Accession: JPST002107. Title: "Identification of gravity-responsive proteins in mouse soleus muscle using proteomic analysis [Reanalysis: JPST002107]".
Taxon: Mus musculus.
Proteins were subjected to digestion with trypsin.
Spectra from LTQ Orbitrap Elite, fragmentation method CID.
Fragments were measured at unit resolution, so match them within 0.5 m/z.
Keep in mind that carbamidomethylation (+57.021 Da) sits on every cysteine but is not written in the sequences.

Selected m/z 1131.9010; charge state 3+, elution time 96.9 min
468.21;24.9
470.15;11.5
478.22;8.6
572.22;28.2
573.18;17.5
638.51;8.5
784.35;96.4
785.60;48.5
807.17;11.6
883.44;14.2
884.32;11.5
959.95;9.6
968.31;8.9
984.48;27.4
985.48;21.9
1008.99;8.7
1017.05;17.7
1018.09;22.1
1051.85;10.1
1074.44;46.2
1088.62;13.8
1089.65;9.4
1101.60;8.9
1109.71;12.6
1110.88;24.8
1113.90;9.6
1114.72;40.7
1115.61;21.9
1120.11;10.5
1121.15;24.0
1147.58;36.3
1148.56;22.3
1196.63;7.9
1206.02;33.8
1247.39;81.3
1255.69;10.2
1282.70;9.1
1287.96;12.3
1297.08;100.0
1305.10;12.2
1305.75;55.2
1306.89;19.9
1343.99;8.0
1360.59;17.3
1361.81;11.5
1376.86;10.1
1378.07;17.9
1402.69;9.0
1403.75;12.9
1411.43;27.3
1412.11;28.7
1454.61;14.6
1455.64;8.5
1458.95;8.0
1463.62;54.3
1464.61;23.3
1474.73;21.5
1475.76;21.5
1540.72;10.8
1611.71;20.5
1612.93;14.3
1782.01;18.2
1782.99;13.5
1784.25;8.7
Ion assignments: y_4 at 572.22; y_6 +PD at 784.35; y_7 +V at 883.44; y_8 +T at 984.48; y_9 +Y at 1147.58; y_11 +NV at 1360.59; y_12 +N at 1474.73; y_13 +H at 1611.71; y_16^2+ +YLE at 1008.99; y_23^2+ at 1378.07; y_25^2+ +GL at 1463.62; b_4 at 468.21; b_13 at 1376.86; b_16 +YLE at 1782.01; b_17^2+ +H at 959.95; b_18^2+ +N at 1017.05; b_19^2+ +N at 1074.44; b_22^2+ +VYT at 1255.69; b_23^2+ +V at 1305.10; b_25^2+ +PD at 1411.43; b_20-H2O^2+ at 1114.72; b_25-NH3^2+ or b_25-H2O^2+ at 1402.69; y_8 isotope at 985.48; y_9 isotope at 1148.56; y_12 isotope at 1475.76; b_16 isotope at 1782.99
Suggested sequence: RVPDGLPSALEQLYLEHNNVYTVPDSYFR selected as M+1
P(correct): 85%
Could also be: something unlisted (confidence 15%)
Modifications: none
Formula: C154H230N40O47
Theoretical neutral mass: 3391.6837 Da
Bonds covered: 12 of 28
Protein: Fibromodulin (Fmod, P50608)
Organism: Mus musculus
Observed mass: 3392.681 Da (M+1 peak)
Order not shown by the fragments: R1-D4, G5-L6, P7-L13, Y14-E16, P24-D25, S26-R29